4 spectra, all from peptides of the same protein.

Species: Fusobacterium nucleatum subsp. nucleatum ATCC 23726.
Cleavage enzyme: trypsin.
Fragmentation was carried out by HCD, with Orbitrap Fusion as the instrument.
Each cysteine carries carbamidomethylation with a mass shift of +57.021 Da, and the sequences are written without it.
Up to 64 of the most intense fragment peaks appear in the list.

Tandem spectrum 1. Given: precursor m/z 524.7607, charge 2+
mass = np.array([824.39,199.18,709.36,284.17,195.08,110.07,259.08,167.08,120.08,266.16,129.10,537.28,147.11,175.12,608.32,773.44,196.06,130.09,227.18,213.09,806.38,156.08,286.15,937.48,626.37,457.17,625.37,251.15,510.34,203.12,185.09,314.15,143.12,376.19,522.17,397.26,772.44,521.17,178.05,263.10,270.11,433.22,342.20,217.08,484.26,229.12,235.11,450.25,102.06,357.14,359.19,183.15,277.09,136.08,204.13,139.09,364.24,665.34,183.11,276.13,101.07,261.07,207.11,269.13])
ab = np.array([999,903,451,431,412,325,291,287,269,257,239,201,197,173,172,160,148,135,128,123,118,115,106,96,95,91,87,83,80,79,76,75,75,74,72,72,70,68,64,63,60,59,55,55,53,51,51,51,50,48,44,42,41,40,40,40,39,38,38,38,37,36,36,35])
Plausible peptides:
  EM[Oxidation]FDLIHK | almost certain
Fragment annotation:
102.06: a1
110.07: imm. H
120.08: imm. F
129.10: y1-H2O
130.09: y1-NH3
147.11: y1
213.09: b2-CH4SO
259.08: b2-H2O
266.16: y2-H2O
277.09: b2
284.17: y2
342.20: internal DLI
364.24: internal LIH
376.19: internal FDL
397.26: y3
510.34: y4
521.17: b4-H2O
625.37: y5
772.44: y6

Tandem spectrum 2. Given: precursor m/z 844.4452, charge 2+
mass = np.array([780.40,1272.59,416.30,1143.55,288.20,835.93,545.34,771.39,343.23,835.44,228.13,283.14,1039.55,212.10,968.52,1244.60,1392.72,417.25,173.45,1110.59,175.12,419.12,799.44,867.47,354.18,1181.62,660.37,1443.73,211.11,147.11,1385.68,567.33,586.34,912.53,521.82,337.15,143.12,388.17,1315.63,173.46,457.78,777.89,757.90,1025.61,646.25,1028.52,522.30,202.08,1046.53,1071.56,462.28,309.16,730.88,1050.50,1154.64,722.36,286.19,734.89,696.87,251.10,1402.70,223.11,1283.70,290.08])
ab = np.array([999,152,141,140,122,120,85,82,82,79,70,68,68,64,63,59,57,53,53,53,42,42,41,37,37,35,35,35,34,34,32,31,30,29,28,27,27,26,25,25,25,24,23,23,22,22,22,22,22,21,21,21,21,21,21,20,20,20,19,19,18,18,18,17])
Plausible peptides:
  VQCEEILRDEIRK | almost certain
Fragment annotation:
147.11: y1
211.11: b2-NH3
228.13: b2
286.19: y2-NH3
388.17: b3
416.30: y3
419.12: internal CEE
521.82: y8 2+
545.34: y4
586.34: y9 2+
646.25: b5
660.37: y5
722.36: y11-NH3 2+
730.88: y11 2+
771.39: b12 2+
799.44: y6-NH3
835.44: precursor-H2O 2+
835.93: precursor-NH3 2+
912.53: y7-NH3
1025.61: y8-NH3
1028.52: b8
1143.55: b9
1244.60: a10
1272.59: b10
1283.70: y10-NH3
1385.68: b11
1443.73: y11-NH3
Probably co-isolated: GLYSNEAGMGSAPNAAATSNVSHPVK, 3+, precursor 844.07. Ions: y3 343.23, y5 567.33, y8 867.47, y9 968.52, y10 1039.55, y11 1110.59, y12 1181.62, y14 1392.72

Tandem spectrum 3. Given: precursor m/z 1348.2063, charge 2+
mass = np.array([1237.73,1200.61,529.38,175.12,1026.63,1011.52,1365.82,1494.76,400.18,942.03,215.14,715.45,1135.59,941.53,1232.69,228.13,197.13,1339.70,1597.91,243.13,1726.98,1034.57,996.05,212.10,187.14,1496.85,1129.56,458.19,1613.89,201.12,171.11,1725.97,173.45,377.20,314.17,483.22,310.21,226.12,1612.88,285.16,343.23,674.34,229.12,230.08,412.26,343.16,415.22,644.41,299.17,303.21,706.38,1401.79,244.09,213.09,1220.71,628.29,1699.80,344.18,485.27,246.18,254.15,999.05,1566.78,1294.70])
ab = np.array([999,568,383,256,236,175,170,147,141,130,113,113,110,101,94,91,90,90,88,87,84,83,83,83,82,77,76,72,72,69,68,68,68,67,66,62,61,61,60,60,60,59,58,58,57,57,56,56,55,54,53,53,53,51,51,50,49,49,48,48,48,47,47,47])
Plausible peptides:
  GLNDLDADGVQTMKPNPTLADLLKR | almost certain
Fragment annotation:
171.11: b2
175.12: y1
187.14: internal TL-CO
197.13: internal TL-H2O
201.12: internal DL-CO
212.10: internal PN
215.14: internal TL
228.13: internal LN
229.12: internal DL
230.08: internal ND
244.09: internal ADG
285.16: b3
303.21: y2
343.16: internal LND
400.18: b4
458.19: internal NDLD
529.38: y4
628.29: b6
644.41: y5
715.45: y6
941.53: y17 2+
942.03: y17 2+ iso1
999.05: y18 2+
1026.63: y9
1034.57: y19 2+
1220.71: y11-NH3
1237.73: y11
1339.70: precursor-NH3 2+
1365.82: y12
1597.91: y14
1725.97: y15
1726.98: y15 iso1

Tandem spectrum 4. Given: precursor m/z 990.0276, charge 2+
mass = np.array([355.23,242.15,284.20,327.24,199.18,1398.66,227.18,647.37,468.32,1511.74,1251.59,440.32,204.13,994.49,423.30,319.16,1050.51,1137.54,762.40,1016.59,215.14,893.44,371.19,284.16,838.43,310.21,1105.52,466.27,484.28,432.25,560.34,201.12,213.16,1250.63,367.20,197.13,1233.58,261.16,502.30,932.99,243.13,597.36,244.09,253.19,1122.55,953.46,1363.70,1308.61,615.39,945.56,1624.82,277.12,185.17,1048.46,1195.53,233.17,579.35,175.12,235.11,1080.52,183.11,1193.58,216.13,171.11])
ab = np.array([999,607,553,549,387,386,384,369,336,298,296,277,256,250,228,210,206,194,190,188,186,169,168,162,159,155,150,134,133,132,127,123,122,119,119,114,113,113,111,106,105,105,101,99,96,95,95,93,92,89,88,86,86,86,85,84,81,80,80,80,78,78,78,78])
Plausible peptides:
  ILGAILFEQTMDSKIDGK | almost certain
Fragment annotation:
171.11: internal LG
199.18: a2
204.13: y2
216.13: internal SK
227.18: b2
233.17: internal LF-CO
242.15: internal LGA
261.16: internal LF
277.12: internal FE
284.20: b3
319.16: y3
327.24: a4
355.23: b4
432.25: y4
440.32: a5
468.32: b5
560.34: y5
647.37: y6
762.40: y7
893.44: y8
994.49: y9
1105.52: y10-NH3
1122.55: y10
1233.58: y11-H2O
1251.59: y11
1398.66: y12
1511.74: y13
1624.82: y14

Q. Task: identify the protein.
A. Fructose-bisphosphate aldolase class 1 (fda, Q8RGH3).

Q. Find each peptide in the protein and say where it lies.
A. EMFDLIHK (44-51), ILGAILFEQTMDSKIDGK (67-84), GLNDLDADGVQTMKPNPTLADLLKR (105-129), VQCEEILRDEIRK (187-199).

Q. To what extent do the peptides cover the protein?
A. The peptides include 64 of the 295 residues of the protein (22%).